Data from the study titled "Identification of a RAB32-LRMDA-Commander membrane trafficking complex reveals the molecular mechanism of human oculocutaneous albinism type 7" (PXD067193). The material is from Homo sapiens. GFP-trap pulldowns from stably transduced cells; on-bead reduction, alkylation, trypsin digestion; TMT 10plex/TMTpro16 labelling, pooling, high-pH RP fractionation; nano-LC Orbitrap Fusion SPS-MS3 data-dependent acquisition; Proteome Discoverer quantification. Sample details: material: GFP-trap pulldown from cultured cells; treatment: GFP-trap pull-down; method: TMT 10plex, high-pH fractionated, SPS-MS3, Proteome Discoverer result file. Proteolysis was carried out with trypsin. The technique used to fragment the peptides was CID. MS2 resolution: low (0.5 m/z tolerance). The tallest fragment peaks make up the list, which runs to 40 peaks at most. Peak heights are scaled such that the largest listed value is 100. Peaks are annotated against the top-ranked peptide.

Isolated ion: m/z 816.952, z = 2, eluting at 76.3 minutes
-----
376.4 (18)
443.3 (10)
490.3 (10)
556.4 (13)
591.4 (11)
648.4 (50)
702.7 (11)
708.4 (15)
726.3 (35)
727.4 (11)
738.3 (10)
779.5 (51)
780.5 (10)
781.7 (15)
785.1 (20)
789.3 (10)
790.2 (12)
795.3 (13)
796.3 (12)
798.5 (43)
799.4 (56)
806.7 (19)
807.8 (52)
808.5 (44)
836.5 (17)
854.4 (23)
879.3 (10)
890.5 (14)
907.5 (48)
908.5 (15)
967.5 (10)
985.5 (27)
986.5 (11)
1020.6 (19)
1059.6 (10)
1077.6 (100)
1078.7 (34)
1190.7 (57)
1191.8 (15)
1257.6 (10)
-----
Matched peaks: 376.4: y1, 490.3: y2, 591.4: y3, 648.4: y4, 779.5: y5, 907.5: y6, 1020.6: y7, 1077.6: y8, 1190.7: y9, 781.7: y13^2, 443.3: b5, 556.4: b6, 726.3: b8, 854.4: b9, 985.5: b10, 1257.6: b13, 890.5: y6-NH3, 1059.6: y8-H2O, 708.4: b8-H2O, 836.5: b9-H2O, 967.5: b10-H2O, 807.8: p-H2O^2, 727.4: b8+i, 780.5: y5+i, 908.5: y6+i, 986.5: b10+i, 1078.7: y8+i, 1191.8: y9+i
Assignment: AGQSVIGLQMGTNK(tmt)
Probability correct: 0.99
Elemental formula: C66[13C]4H122N19[15N]O22S
Matched intensity: 73%
Cleavages seen: 10 of 13
Observed mass: 1631.889 Da